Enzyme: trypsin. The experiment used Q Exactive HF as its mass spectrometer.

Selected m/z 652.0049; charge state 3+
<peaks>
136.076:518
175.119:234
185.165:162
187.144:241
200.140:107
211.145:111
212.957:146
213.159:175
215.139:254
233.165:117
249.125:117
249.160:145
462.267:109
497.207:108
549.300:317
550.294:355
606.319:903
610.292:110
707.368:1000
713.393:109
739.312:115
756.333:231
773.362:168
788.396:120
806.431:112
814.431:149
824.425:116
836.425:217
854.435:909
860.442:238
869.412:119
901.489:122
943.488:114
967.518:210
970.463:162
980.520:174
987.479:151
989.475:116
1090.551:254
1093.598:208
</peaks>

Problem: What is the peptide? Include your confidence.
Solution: LTPNNNGLYIFTGSSTVR (prob. 0.99)

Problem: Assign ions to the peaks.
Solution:
y7 707.37
y8 854.44
y6 606.32
Y immonium 136.08
y5 549.30
b2 215.14
a2 187.14
y1 175.12
y8-H2O 836.43
y9 967.52
b9-NH3 970.46
int FT 249.13
b8 824.43
int PNNNGL 610.29
y4 462.27
int PNNNG 497.21

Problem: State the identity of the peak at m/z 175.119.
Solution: What appears at m/z 175.119 is y1, namely the last residue (R), charge 1+.

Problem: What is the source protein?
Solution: Aminopeptidase N (ANPEP, P79098), residues 90 to 107.

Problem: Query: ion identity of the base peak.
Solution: The ion at m/z 707.368 is y7, corresponding to the last 7 residues (TGSSTVR), charge 1+.

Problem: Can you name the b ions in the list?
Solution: b2 and b8.